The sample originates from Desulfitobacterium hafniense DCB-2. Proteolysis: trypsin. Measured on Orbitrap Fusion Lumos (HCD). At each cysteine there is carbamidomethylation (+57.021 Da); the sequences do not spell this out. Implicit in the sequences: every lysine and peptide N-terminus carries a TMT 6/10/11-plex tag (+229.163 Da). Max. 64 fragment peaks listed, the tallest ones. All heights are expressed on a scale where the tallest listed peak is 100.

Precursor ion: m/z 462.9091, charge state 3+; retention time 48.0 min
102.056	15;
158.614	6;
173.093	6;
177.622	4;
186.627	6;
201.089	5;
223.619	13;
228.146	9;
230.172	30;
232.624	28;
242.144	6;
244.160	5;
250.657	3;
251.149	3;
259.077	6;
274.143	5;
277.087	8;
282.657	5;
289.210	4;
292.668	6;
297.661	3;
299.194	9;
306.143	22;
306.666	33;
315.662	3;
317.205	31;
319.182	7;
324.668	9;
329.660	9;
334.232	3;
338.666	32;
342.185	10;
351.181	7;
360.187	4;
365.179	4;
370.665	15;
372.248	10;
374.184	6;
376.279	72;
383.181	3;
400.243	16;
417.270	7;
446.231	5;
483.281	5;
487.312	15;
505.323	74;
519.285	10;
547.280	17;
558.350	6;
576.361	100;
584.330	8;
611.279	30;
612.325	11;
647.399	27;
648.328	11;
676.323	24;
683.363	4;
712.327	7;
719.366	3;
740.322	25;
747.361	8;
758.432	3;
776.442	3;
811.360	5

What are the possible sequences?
{"SM(ox)M(ox)EAAEK": "confident"}

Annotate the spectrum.
376.279 y1, 505.323 y2, 576.361 y3, 647.399 y4, 776.442 y5, 317.205 b1, 611.279 b3, 740.322 b4, 811.360 b5, 487.312 y2-H2O, 244.160 y2-H2O^2, 558.350 y3-H2O, 758.432 y5-H2O, 400.243 b2-CH4SO, 446.231 b2-H2O, 547.280 b3-CH4SO, 676.323 b4-CH4SO, 747.361 b5-CH4SO, 289.210 a1, 712.327 a4, 173.093 internal EA-CO, 201.089 internal EA, 259.077 internal M(ox)E-H2O, 277.087 internal M(ox)E, 102.056 E immonium, 230.172 tag ion

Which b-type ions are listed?
b1, b3, b4 and b5.

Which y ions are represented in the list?
y1, y2, y3, y4 and y5.

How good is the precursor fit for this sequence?
The computed m/z is 462.9052; the error is therefore +8.5 ppm.